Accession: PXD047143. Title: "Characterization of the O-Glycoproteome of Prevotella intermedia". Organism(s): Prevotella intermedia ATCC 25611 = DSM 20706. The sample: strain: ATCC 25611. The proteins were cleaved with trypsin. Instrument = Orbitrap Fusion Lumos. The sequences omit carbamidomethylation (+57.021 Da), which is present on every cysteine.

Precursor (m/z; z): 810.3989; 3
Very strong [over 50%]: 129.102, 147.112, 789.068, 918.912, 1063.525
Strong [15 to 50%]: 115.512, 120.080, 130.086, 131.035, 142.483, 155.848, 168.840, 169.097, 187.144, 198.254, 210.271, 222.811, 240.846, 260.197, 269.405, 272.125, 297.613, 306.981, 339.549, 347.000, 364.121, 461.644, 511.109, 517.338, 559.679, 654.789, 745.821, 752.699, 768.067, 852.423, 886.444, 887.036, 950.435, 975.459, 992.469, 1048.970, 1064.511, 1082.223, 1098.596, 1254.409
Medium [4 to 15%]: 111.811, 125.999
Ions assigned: y1-18 = 129.102 | y1-17 = 130.086 | y1 = 147.112 | y2 = 260.197 | y4 = 517.338 | prec-64(3+) = 789.068 | b8-64 = 886.444 | b8 = 950.435 | y8 = 992.469 | b9 = 1063.525 | b10-64 = 1098.596
Peptide: RPGLM(+15.99)YTDLVM(+15.99)KDMNDKEIK 85%
Formula: C103H173N27O34S3; Theoretical neutral mass: 2428.1800 Da; Matched intensity: 36%; Cleavages seen: 6 of 19; Neutral mass: 2428.175 Da; Order not fixed by the main ion series: R1-D8, V10-K12, D13-D16, K17-E18